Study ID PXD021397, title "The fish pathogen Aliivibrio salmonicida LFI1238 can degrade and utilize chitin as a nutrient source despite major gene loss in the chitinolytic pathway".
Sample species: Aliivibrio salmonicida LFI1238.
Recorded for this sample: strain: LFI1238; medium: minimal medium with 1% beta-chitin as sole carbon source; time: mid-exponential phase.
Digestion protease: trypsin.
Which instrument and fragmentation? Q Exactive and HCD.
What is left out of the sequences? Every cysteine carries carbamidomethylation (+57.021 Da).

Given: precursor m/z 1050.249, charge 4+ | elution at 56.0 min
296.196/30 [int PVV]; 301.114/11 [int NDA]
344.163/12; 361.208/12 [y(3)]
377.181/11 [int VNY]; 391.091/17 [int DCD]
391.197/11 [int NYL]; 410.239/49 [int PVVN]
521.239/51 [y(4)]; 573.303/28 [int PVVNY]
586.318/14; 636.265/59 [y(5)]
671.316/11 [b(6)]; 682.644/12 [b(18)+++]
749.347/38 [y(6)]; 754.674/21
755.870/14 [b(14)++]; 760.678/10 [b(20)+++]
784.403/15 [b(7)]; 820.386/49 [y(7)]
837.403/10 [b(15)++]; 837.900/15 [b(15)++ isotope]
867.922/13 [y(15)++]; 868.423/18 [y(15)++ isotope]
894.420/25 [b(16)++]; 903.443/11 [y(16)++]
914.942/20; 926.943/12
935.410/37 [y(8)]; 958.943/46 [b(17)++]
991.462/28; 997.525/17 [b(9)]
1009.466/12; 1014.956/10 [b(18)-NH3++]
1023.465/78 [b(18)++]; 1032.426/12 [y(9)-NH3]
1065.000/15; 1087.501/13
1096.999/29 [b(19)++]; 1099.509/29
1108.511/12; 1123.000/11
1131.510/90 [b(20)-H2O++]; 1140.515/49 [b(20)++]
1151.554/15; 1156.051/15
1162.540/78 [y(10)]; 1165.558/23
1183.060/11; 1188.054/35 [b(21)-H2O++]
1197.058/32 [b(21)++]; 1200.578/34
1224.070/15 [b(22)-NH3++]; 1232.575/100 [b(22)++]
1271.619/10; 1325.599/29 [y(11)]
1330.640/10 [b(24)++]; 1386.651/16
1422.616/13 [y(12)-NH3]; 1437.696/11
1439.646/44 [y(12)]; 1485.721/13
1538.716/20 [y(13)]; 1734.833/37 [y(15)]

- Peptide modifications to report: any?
  Yes, the peptide carries oxidation on M2.

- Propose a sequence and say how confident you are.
  VM[Oxidation]VTSHLGRPTEGEYNEEFSLAPVVNYLNDALDCDVK (99%)

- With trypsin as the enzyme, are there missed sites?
  It has none.

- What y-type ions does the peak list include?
  y3, y4, y5, y6, y7, y8, y10, y11, y12, y13, y15 and y16.

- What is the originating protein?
  Phosphoglycerate kinase (pgk, B6EMW2), residues 54 to 90.